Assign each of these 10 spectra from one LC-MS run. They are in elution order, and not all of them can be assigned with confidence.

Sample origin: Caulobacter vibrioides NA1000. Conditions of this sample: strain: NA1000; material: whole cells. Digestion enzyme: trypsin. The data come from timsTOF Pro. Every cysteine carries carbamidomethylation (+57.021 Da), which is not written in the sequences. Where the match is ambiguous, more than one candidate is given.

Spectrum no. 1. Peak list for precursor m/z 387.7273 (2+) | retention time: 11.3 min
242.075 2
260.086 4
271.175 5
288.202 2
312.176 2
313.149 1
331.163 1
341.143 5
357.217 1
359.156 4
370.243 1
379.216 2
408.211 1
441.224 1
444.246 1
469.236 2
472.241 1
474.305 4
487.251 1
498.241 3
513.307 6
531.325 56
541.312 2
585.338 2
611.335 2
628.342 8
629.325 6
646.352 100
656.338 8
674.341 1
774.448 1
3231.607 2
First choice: KDGSVIR - firm, 99%
Observed mass: 773.440 Da
Order not shown by the fragments: S4-V5, I6-R7
Interpreted peaks:
ion	m/z
y2	288.202
y4	474.305
y5	531.325
y6	646.352
b5	487.251
y2-NH3	271.175
y3-NH3	370.243
y6-H2O	628.342
y6-NH3	629.325
b5-H2O	469.236
precursor-NH3++	379.216
precursor	774.448
int(DGS-H2O)	242.075
int(DGS)	260.086
int(DGSV)	359.156

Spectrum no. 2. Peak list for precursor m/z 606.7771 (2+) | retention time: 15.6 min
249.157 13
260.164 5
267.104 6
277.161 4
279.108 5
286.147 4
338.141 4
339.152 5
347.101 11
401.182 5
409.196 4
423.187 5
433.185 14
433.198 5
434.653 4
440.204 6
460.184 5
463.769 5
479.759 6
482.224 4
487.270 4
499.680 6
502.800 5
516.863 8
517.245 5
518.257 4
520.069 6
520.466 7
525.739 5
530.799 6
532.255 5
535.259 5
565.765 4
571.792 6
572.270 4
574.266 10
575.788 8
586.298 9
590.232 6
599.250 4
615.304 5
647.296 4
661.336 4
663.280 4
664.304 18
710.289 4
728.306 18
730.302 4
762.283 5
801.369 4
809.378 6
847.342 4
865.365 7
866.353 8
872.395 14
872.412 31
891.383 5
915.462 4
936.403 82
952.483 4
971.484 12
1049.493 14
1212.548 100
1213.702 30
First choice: YLAHEYM(ox)NR - firm, 99%
Observed mass: 1211.540 Da
Order not shown by the fragments: E5-R9
Interpreted peaks:
ion	m/z
y5	728.306
y6	865.365
y6++	433.185
y7	936.403
y8	1049.493
y5-CH4SO	664.304
y5-H2O	710.289
y6-CH4SO	801.369
y7-NH3++	460.184
a2	249.157
precursor	1212.548

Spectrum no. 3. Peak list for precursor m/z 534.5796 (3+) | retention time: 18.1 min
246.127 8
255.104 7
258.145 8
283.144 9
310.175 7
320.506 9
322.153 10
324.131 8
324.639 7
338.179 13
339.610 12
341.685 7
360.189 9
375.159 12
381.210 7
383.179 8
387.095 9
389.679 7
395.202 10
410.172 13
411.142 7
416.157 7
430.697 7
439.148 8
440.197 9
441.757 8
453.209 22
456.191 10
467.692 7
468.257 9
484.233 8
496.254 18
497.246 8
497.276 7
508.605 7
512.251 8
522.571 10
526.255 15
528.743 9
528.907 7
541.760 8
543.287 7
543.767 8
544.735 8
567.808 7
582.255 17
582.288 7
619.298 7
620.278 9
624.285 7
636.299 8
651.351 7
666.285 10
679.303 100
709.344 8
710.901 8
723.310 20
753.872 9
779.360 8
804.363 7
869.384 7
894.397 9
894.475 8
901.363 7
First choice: VGTHTPNGGTPEDYR as its M+1 isotope - good, 90%
Observed mass: 1600.717 Da (M+1 peak)
Order not shown by the fragments: V1-T3, P6-N7, G8-T10, Y14-R15
Interpreted peaks:
ion	m/z
y2	338.179
y3	453.209
y4	582.255
y5	679.303
y8	894.397
b3	258.145
b4	395.202
b5	496.254
y10-NH3++	544.735
b9-NH3	804.363
a5	468.257

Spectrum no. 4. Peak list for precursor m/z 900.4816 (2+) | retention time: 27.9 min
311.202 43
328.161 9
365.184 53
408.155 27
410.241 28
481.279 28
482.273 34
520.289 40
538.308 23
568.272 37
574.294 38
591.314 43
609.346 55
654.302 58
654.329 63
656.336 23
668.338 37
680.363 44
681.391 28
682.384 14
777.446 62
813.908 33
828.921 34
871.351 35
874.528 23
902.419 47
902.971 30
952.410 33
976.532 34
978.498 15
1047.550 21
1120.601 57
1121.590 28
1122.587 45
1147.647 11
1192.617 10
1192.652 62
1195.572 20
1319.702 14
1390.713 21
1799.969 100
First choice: AAGPLAGAAPAAARPPANQAG - good, 90%
Observed mass: 1798.949 Da
Order not shown by the fragments: A1-L5, A11-R14, P15-G21
Interpreted peaks:
ion	m/z
y7	654.329
y12	1120.601
y15	1319.702
y16	1390.713
b5	410.241
b6	481.279
b7	538.308
b8	609.346
b9	680.363
b10	777.446
b7-H2O	520.289
b8-H2O	591.314
precursor	1799.969

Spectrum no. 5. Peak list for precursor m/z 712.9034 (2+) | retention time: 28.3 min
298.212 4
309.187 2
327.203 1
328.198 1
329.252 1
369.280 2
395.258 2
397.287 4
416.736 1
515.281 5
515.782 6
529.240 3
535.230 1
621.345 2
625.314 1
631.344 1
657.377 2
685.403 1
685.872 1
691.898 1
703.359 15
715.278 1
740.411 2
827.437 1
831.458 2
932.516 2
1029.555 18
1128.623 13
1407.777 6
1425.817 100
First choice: RAQAALESVGLGPR - tentative, 60%; other - tentative, 40%
Observed mass: 1423.792 Da
Interpreted peaks:
ion	m/z
y7	685.403
b7	740.411
b8	827.437
Apparently also in the isolation window: IAIVPTKPMATQR, 2+, precursor 713.42. Ions: b3 298.212, y6 703.359, y9 1029.555, y10 1128.623

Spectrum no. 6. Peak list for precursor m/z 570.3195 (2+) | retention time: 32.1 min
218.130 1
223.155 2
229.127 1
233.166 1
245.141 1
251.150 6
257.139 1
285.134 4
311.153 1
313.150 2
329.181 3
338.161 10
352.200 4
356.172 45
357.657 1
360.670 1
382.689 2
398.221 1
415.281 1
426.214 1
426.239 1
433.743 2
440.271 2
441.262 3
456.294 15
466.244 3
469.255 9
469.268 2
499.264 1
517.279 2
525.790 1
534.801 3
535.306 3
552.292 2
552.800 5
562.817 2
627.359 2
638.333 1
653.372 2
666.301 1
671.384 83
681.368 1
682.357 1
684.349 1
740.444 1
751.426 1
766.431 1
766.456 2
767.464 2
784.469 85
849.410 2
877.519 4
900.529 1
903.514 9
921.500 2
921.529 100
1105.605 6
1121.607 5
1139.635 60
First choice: AFHLTNPIAR - firm, 99%
Observed mass: 1138.624 Da
Order not shown by the fragments: T5-N6, P7-R10
Interpreted peaks:
ion	m/z
y4	456.294
y6	671.384
y7	784.469
y8	921.529
y9++	534.801
b3	356.172
b4	469.255
b6	684.349
y2-NH3	229.127
y6-H2O	653.372
y7-H2O	766.456
y8-H2O	903.514
b3-H2O	338.161
b5-H2O	552.292
b7-NH3++	382.689
a4	441.262
precursor	1139.635
int(HL-CO)	223.155
int(HL)	251.150
int(FH-CO)	257.139
int(FH)	285.134
int(TNP)	313.150
int(LTN)	329.181
int(HLT)	352.200
int(FHL)	398.221
int(HLTN)	466.244
int(FHLT)	499.264
y9++ isotope	535.306

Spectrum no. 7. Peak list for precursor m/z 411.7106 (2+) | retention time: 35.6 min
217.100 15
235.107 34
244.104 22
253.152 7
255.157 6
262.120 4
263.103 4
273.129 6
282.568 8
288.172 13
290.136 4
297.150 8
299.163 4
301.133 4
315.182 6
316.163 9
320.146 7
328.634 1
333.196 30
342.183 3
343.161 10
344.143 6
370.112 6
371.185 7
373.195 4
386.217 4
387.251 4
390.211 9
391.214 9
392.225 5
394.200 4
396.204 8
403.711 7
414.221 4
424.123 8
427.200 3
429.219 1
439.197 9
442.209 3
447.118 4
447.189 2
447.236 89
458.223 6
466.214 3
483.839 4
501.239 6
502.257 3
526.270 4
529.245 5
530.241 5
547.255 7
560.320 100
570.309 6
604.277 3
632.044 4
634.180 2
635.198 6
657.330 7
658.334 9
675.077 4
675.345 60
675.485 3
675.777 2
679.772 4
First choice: FDIGGWK - firm, 99%
Observed mass: 821.407 Da
Order not shown by the fragments: W6-K7
Interpreted peaks:
ion	m/z
y2	333.196
y3	390.211
y4	447.236
y5	560.320
y6	675.345
b2	263.103
y2-H2O	315.182
y2-NH3	316.163
y6-H2O	657.330
a2	235.107
int(DIGG)	343.161

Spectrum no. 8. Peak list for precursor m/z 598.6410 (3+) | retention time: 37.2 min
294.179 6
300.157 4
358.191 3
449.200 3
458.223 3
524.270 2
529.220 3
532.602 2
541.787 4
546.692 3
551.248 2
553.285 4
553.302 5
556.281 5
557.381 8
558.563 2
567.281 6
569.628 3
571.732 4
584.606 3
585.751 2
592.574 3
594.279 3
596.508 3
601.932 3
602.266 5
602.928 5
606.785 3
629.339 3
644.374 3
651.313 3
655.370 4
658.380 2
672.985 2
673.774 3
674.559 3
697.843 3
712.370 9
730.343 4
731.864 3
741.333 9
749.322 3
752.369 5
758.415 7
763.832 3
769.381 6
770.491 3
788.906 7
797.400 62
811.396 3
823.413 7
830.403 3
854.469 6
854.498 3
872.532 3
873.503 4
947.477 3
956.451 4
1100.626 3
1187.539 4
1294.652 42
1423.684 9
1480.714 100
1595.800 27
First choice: SIIGEPDREMLSTAFK - good, 90%
Observed mass: 1792.901 Da
Order not shown by the fragments: P6-D7, R8-L11, S12-A14, F15-K16
Interpreted peaks:
ion	m/z
y2	294.179
y5	553.302
y9++	541.787
y11	1294.652
y12	1423.684
y13	1480.714
y14++	797.400
y15+++	569.628
y13-H2O++	731.864
int(IGE)	300.157

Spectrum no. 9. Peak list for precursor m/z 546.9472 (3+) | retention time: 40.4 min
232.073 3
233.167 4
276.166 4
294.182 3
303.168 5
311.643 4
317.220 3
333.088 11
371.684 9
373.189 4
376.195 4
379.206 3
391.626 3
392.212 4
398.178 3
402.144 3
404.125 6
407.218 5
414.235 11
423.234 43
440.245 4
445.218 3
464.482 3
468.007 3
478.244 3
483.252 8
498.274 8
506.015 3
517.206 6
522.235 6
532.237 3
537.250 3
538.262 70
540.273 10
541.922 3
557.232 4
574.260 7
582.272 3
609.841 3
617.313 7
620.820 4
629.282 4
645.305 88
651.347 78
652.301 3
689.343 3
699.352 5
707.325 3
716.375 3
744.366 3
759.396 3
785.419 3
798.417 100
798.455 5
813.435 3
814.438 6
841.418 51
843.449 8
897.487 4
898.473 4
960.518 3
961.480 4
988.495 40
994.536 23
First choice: KLGDCAPVFLDFTR - firm, 99%
Observed mass: 1637.820 Da
Order not shown by the fragments: K1-D4, T13-R14
Interpreted peaks:
ion	m/z
y2	276.166
y3	423.234
y4	538.262
y5	651.347
y6	798.417
y7	897.487
y8	994.536
b4	414.235
b5	574.260
b6	645.305
b7++	371.684
b8	841.418
b9	988.495
y7-H2O++	440.245
b5-NH3	557.232
a8	813.435
int(GDC)	333.088
int(GDCA)	404.125

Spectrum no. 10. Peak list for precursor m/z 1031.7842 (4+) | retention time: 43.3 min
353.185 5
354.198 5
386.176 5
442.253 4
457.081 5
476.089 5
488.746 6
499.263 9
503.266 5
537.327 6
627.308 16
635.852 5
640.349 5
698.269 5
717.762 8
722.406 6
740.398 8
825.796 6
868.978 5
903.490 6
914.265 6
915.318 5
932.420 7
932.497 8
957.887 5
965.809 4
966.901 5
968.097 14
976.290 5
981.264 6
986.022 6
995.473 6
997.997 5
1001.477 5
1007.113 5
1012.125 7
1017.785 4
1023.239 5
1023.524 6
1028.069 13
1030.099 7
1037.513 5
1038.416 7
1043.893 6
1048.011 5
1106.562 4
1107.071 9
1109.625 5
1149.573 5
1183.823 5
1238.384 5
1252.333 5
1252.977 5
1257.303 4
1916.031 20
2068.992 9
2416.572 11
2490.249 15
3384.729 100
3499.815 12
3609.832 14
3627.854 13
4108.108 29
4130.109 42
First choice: ADALQQLPADQIDRVEVMTNPSAAYRPDGSGGVINLITK - tentative, 60%; other - tentative, 40%
Observed mass: 4123.108 Da
Interpreted peaks:
ion	m/z
y13++	635.852
y19	1916.031
y24	2490.249
y32	3384.729
b6	627.308
b7	740.398
b10	1023.524
b19++	1048.011
b4-H2O	353.185